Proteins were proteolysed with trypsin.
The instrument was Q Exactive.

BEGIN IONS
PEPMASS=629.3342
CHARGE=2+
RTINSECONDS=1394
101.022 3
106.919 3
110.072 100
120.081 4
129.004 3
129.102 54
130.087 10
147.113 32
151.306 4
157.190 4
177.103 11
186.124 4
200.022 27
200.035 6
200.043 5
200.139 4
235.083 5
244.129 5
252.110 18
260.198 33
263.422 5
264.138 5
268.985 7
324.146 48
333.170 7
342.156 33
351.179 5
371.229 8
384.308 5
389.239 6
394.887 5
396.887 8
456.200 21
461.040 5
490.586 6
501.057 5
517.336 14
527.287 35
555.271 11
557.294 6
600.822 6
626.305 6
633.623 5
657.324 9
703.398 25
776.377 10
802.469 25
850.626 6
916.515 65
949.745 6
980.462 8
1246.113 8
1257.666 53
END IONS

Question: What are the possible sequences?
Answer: GFHNVADKELK (high, 99%)

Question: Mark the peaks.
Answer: 110.072 [H immonium]; 120.081 [F immonium]; 129.102 [y1-H2O]; 130.087 [y1-NH3]; 147.113 [y1]; 177.103 [a2]; 244.129 [DK internal]; 252.110 [HN internal]; 260.198 [y2]; 324.146 [b3-H2O]; 342.156 [b3]; 351.179 [HNV internal]; 371.229 [y3-H2O]; 389.239 [y3]; 456.200 [b4]; 517.336 [y4]; 527.287 [y9++]; 555.271 [b5]; 600.822 [y10++]; 626.305 [b6]; 703.398 [y6]; 802.469 [y7]; 916.515 [y8]; 980.462 [b9-H2O]; 1257.666 [precursor]

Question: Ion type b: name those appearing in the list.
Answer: b3, b4, b5 and b6.